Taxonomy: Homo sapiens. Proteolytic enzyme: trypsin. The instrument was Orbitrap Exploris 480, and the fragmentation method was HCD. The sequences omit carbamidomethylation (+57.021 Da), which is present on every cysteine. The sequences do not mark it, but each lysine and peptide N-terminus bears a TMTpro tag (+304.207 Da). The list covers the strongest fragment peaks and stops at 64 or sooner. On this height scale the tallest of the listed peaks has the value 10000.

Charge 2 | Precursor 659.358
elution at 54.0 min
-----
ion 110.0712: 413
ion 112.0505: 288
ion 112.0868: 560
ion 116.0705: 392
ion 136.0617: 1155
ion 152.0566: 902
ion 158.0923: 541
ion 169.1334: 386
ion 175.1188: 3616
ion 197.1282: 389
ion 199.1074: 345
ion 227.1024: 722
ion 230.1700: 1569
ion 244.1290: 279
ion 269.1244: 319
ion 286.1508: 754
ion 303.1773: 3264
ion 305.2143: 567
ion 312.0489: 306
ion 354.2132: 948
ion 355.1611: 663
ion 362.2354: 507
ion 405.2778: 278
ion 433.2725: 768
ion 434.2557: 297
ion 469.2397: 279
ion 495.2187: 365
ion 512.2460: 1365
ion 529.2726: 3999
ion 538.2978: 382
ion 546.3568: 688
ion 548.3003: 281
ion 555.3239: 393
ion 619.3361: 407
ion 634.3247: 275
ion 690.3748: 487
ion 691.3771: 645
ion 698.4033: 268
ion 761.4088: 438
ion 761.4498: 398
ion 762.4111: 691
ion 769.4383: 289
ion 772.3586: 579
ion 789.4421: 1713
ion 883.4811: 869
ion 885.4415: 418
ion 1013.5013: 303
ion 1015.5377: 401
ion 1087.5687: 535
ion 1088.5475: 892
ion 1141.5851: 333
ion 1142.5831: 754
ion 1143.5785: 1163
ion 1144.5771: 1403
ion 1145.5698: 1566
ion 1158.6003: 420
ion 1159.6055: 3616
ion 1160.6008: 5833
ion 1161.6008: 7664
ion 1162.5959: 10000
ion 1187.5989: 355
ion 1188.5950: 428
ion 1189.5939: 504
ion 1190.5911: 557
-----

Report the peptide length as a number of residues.
10 residues long.

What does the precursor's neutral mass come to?
In daltons, 1316.701, from (m/z − 1.00728) × 2.

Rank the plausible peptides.
  GALGGEPEQR	confident

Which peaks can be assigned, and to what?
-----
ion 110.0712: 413 ?
ion 112.0505: 288 ?
ion 112.0868: 560 imm. R-NH3
ion 116.0705: 392 ?
ion 136.0617: 1155 ?
ion 152.0566: 902 ?
ion 158.0923: 541 y1-NH3
ion 169.1334: 386 ?
ion 175.1188: 3616 y1
ion 197.1282: 389 ?
ion 199.1074: 345 ?
ion 227.1024: 722 ?
ion 230.1700: 1569 ?
ion 244.1290: 279 ?
ion 269.1244: 319 ?
ion 286.1508: 754 y2-NH3
ion 303.1773: 3264 y2
ion 305.2143: 567 whole tag
ion 312.0489: 306 ?
ion 354.2132: 948 ?
ion 355.1611: 663 int. PEQ
ion 362.2354: 507 b1
ion 405.2778: 278 a2
ion 433.2725: 768 b2
ion 434.2557: 297 ?
ion 469.2397: 279 ?
ion 495.2187: 365 ?
ion 512.2460: 1365 y4-NH3
ion 529.2726: 3999 y4
ion 538.2978: 382 ?
ion 546.3568: 688 b3
ion 548.3003: 281 ?
ion 555.3239: 393 ?
ion 619.3361: 407 ?
ion 634.3247: 275 ?
ion 690.3748: 487 ?
ion 691.3771: 645 ?
ion 698.4033: 268 ?
ion 761.4088: 438 ?
ion 761.4498: 398 a6
ion 762.4111: 691 ?
ion 769.4383: 289 ?
ion 772.3586: 579 y7
ion 789.4421: 1713 b6
ion 883.4811: 869 ?
ion 885.4415: 418 y8
ion 1013.5013: 303 ?
ion 1015.5377: 401 b8
ion 1087.5687: 535 ?
ion 1088.5475: 892 ?
ion 1141.5851: 333 ?
ion 1142.5831: 754 ?
ion 1143.5785: 1163 ?
ion 1144.5771: 1403 ?
ion 1145.5698: 1566 ?
ion 1158.6003: 420 ?
ion 1159.6055: 3616 ?
ion 1160.6008: 5833 ?
ion 1161.6008: 7664 ?
ion 1162.5959: 10000 ?
ion 1187.5989: 355 ?
ion 1188.5950: 428 ?
ion 1189.5939: 504 ?
ion 1190.5911: 557 ?
-----
Apparently also in the isolation window: ENAAAPSPVR/2 at m/z 658.37, with b2 548.3003, y5 555.3239, b3 619.3361, b4 690.3748, b5 761.4088